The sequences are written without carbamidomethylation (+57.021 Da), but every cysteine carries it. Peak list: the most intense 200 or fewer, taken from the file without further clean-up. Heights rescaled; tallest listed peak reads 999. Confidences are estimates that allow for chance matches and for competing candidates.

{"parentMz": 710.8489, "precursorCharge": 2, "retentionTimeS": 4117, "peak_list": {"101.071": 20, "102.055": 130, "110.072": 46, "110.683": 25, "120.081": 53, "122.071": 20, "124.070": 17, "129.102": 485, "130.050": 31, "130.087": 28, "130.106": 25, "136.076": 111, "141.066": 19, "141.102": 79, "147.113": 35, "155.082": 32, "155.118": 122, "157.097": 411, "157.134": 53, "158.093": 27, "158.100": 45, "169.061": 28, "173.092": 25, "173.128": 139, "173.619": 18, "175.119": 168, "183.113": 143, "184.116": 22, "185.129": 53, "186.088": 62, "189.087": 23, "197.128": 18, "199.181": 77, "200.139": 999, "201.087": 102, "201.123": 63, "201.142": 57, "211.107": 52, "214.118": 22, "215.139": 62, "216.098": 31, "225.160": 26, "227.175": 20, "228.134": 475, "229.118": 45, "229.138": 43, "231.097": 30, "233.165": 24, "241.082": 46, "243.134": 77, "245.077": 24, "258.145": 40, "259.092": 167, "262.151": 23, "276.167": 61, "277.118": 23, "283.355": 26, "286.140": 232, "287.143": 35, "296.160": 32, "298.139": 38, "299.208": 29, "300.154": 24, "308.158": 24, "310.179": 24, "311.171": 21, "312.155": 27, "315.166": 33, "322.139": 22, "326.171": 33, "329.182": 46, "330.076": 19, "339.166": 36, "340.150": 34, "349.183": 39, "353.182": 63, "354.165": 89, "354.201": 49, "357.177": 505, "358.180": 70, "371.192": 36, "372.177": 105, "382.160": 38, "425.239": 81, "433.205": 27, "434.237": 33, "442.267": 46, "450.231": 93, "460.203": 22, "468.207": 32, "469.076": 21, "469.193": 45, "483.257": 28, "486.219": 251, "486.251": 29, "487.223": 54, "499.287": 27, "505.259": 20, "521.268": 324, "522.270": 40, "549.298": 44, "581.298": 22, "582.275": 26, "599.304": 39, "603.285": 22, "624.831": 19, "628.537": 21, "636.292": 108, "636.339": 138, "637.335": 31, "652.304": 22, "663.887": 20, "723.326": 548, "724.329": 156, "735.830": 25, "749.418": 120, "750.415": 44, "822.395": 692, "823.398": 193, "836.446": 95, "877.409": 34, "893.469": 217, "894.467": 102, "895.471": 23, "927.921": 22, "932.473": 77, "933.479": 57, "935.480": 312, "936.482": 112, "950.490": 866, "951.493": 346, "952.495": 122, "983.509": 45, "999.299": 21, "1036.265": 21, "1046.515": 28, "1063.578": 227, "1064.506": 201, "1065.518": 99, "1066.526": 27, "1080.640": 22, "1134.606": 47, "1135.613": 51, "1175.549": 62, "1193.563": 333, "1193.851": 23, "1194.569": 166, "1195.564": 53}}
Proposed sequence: NIEEIVSDSASTR [near certain]
Modifications: none | Elemental formula: C57H97N17O25 | Matched intensity: 49% | Bonds covered: 10 of 12 | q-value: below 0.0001 | Neutral mass: 1419.683 Da | Residues whose order the peaks leave open: N1-I2, A10-S11
Fragment assignments:
  102.06 E immonium
  158.09 y1-NH3
  175.12 y1
  189.09 ST internal
  200.14 a2
  201.14 a2 13C
  211.11 b2-NH3
  215.14 IE-CO internal
  228.13 b2
  229.14 b2 13C
  231.10 EE-CO internal
  241.08 EE-H2O internal
  243.13 IE internal
  259.09 EE internal
  276.17 y2
  329.18 a3
  339.17 b3-H2O
  340.15 b3-NH3
  354.17 IEE-H2O internal
  357.18 b3
  358.18 b3 13C
  372.18 IEE internal
  434.24 y4
  468.21 b4-H2O
  469.19 b4-NH3
  486.22 b4
  487.22 b4 13C
  521.27 y5
  522.27 y5 13C
  581.30 b5-H2O
  582.28 b5-NH3
  599.30 b5
  636.29 y6
  723.33 y7
  724.33 y7 13C
  822.40 y8
  823.40 y8 13C
  935.48 y9
  936.48 y9 13C
  1046.52 y10-H2O
  1175.55 y11-H2O
  1193.56 y11
  1194.57 y11 13C
  1195.56 y11 13C2
Likely also present: GVEALGGSLSVTSSR (2+), giving b2 157.10, y2 262.15, b3 286.14, y3 349.18, y4 450.23, y5 549.30, y7 749.42, y8 836.45, y9 893.47, y10 950.49, y11 1063.58, y12 1134.61

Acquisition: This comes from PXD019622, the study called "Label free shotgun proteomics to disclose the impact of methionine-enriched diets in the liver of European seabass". organism=Dicentrarchus labrax. Conditions of this sample: material: liver; time: 85 days of feeding. Enzyme used for proteolysis: trypsin. MS instrument: Q Exactive.